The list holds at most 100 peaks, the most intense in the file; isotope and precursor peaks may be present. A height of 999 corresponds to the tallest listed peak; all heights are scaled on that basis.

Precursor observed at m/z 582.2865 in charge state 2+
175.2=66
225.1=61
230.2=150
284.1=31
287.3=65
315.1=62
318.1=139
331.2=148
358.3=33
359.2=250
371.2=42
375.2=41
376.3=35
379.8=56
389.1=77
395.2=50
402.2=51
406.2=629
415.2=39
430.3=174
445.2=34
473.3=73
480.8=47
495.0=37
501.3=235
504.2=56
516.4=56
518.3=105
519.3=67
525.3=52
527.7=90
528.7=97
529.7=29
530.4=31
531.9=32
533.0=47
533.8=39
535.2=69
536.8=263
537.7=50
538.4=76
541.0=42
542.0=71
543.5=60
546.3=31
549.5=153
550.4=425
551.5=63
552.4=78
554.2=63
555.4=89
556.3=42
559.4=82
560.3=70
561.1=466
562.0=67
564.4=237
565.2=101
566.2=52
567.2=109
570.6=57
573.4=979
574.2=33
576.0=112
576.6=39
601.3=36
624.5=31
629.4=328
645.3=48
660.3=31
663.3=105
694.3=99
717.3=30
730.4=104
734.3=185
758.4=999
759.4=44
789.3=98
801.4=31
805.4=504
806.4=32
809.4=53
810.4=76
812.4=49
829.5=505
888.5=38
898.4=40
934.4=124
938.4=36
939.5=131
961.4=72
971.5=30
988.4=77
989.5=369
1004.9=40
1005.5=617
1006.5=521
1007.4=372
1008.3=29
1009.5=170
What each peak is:
- 175.2: y1
- 318.1: y2-NH3
- 331.2: a1
- 359.2: b1
- 389.1: y3-NH3
- 402.2: a2
- 406.2: y3
- 430.3: b2
- 473.3: a3
- 501.3: b3
- 518.3: y4-NH3
- 535.2: y4
- 573.4: parent-H2O(2+)
- 629.4: b4
- 645.3: y5-H2O
- 663.3: y5
- 717.3: y6-NH3
- 730.4: a5
- 734.3: y6
- 758.4: b5
- 759.4: b5+i
- 805.4: y7
- 806.4: y7+i
- 812.4: b6-NH3
- 829.5: b6
- 971.5: b7-H2O
- 989.5: b7
Match: (+229.16)-EAAQEAC(+57.02)R
Confidence: high
Not ruled out: none
Modifications: a TMT 6/10/11-plex tag on the N-terminus and carbamidomethylation on C7
Monoisotopic mass: 1162.5604 Da
Bonds covered: 7 of 7
Taxon: Rattus norvegicus
Neutral mass: 1162.558 Da
Residues whose order the peaks leave open: none

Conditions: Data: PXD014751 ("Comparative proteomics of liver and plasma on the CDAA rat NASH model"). Sample origin: Rattus norvegicus. Protease: trypsin. Spectra from Orbitrap Fusion Lumos, fragmentation method CID. Expect fragment mass errors of up to 0.5 m/z.